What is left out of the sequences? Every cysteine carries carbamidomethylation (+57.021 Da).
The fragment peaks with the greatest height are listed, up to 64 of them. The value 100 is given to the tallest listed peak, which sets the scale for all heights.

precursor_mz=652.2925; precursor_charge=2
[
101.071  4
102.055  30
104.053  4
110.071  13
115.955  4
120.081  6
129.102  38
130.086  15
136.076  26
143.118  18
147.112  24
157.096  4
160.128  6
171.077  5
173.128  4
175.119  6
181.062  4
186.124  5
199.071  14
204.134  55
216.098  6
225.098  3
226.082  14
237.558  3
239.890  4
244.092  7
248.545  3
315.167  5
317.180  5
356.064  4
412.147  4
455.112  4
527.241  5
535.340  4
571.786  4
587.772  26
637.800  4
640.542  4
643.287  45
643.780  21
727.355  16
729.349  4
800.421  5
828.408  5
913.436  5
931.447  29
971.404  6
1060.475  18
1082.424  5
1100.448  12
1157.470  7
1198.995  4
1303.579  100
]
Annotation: 147.11 y1; 204.13 y2; 527.24 y5; 727.36 y7; 931.45 y9; 587.77 y11++; 244.09 b2; 1100.45 b10; 1157.47 b11; 129.10 y1-H2O; 130.09 y1-NH3; 186.12 y2-H2O; 913.44 y9-H2O; 226.08 b2-H2O; 412.15 b4-H2O; 102.06 a1; 216.10 a2; 643.29 precursor-H2O++; 643.78 precursor-NH3++; 1303.58 precursor; 120.08 immonium F
Sequences that fit: {"ENEGFTVTAEGK with a sodium ion in place of a proton (+21.982 Da); the site is not settled": "fairly high"}
Protein match: Complement C3 (C3, P01024)

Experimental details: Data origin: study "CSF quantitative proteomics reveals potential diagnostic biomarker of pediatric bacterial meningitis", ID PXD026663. Sample from Homo sapiens. Conditions of this sample: material: cerebrospinal fluid. The enzyme used for digestion was trypsin. Instrument = Q Exactive. Processing: isotope clusters collapsed and converted to charge 1; other peaks left as measured.